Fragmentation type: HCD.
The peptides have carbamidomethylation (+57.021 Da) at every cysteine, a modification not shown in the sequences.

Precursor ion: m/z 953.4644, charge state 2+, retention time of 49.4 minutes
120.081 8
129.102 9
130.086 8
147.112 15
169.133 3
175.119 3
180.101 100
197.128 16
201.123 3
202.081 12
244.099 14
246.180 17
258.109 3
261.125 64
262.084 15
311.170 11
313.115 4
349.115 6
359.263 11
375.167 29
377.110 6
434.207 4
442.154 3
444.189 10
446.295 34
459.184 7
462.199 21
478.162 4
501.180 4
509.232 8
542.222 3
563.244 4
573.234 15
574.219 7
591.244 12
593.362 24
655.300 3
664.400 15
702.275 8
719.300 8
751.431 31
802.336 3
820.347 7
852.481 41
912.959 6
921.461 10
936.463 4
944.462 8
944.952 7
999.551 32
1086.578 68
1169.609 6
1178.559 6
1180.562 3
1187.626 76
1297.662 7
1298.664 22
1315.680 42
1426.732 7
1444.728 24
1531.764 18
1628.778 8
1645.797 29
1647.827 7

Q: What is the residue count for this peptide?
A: 17 amino acid residues.

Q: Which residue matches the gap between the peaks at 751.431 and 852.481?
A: The residue mass of threonine (T) is 101.048, which matches the gap of 101.050.

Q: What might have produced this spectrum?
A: LM[+15.9949]NSEQTSFTSAFSLVK 0.99

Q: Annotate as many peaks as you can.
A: 147.112 y1+ | 246.180 y2+ | 359.263 y3+ | 446.295 y4+ | 593.362 y5+ | 664.400 y6+ | 751.431 y7+ | 852.481 y8+ | 999.551 y9+ | 1086.578 y10+ | 1187.626 y11+ | 1315.680 y12+ | 1444.728 y13+ | 1531.764 y14+ | 1645.797 y15+ | 261.125 b2+ | 375.167 b3+ | 462.199 b4+ | 591.244 b5+ | 719.300 b6+ | 820.347 b7+ | 129.102 y1-H2O+ | 130.086 y1-NH3+ | 1169.609 y11-H2O+ | 1297.662 y12-H2O+ | 1298.664 y12-NH3+ | 1628.778 y15-NH3+ | 197.128 b2-CH4SO+ | 311.170 b3-CH4SO+ | 444.189 b4-H2O+ | 573.234 b5-H2O+ | 574.219 b5-NH3+ | 655.300 b6-CH4SO+ | 702.275 b6-NH3+ | 802.336 b7-H2O+ | 434.207 a4+ | 563.244 a5+ | 921.461 parent-CH4SO++ | 944.462 parent-H2O++ | 944.952 parent-NH3++ | 201.123 internal-SL | 202.081 internal-NS | 258.109 internal-EQ | 262.084 internal-M[+15.9949]N | 349.115 internal-M[+15.9949]NS | 459.184 internal-NSEQ | 120.081 imm F

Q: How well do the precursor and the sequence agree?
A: Since the calculated m/z is 953.4668, the error works out to -2.5 ppm.

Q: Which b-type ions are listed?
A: b2, b3, b4, b5, b6 and b7.